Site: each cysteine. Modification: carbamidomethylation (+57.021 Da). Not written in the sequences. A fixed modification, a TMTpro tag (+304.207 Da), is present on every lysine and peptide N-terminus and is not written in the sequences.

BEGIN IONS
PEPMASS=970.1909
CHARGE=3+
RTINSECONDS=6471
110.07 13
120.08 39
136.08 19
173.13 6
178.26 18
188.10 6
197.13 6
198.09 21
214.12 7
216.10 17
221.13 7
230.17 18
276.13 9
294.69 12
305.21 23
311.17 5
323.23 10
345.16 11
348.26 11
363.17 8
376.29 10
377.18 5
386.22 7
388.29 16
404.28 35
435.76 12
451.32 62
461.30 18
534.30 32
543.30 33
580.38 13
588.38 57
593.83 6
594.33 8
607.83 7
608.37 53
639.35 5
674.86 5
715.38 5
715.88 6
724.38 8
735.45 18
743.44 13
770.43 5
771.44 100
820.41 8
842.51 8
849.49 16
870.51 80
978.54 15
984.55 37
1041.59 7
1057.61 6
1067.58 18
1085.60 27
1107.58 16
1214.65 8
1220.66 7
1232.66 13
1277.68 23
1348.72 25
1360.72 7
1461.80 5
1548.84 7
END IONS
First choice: VGFYVNTFQSIAGLEENFHK
Confidence in the match: very high
Chemical formula: C123[13C]14H204N28[15N]4O37 | Monoisotopic mass: 2907.5416 Da | Precursor error: +3.2 ppm | Explained intensity: 78% | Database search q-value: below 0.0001 | From protein: Myc box-dependent-interacting protein 1 (Bin1, O08539) | Neutral mass: 2907.551 Da | Residues the ladder does not order: none
Interpreted peaks: 110.07 (imm(H)), 120.08 (imm(F)), 136.08 (imm(Y)), 188.10 (internal NT-CO), 198.09 (internal NT-H2O), 214.12 (internal VN), 216.10 (internal NT), 276.13 (internal FQ), 294.69 (y2 2+), 305.21 (tag ion), 345.16 (internal NTF-H2O), 363.17 (internal NTF), 376.29 (a1), 377.18 (internal YVN), 404.28 (b1), 451.32 (y1), 461.30 (b2), 580.38 (a3), 588.38 (y2), 608.37 (b3), 639.35 (y8 2+), 674.86 (y9 2+), 735.45 (y3), 743.44 (a4), 771.44 (b4), 842.51 (a5), 849.49 (y4), 870.51 (b5), 978.54 (y5), 984.55 (b6), 1067.58 (b7-H2O), 1085.60 (b7), 1107.58 (y6), 1214.65 (b8-H2O), 1220.66 (y7), 1232.66 (b8), 1277.68 (y8), 1348.72 (y9), 1360.72 (b9), 1461.80 (y10), 1548.84 (y11)

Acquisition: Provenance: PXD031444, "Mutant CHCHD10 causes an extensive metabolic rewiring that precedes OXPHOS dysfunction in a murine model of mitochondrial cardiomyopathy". The sample under study is from Mus musculus. Recorded for this sample: material: heart. Cleavage enzyme: trypsin. Fragmentation: HCD; instrument: Orbitrap Fusion Lumos.